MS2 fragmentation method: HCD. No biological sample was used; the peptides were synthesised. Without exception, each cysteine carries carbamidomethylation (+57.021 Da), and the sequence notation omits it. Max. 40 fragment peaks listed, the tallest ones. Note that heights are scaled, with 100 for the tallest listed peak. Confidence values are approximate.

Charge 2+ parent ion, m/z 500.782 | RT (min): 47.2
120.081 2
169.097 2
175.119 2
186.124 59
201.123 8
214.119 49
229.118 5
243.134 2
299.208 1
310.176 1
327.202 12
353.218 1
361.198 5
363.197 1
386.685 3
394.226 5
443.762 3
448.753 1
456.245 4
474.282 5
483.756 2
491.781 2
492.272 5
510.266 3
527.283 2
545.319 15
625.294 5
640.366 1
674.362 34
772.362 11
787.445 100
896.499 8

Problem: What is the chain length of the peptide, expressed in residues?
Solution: Length: 8 residues.

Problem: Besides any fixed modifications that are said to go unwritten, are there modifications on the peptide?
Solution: No modification to report.

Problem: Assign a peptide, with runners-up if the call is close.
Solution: NVLEALWR (99%)

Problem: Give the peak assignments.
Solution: {"175.119": "y1+", "186.124": "a2+", "214.119": "b2+", "243.134": "internal LE", "299.208": "a3+", "310.176": "b3-NH3+", "327.202": "b3+", "361.198": "y2+", "394.226": "y6++", "443.762": "y7++", "456.245": "b4+", "474.282": "y3+", "491.781": "p-H2O++", "492.272": "p-NH3++", "527.283": "b5+", "545.319": "y4+", "640.366": "b6+", "674.362": "y5+", "787.445": "y6+"}

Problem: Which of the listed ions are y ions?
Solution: y1, y2, y3, y4, y5, y6 and y7.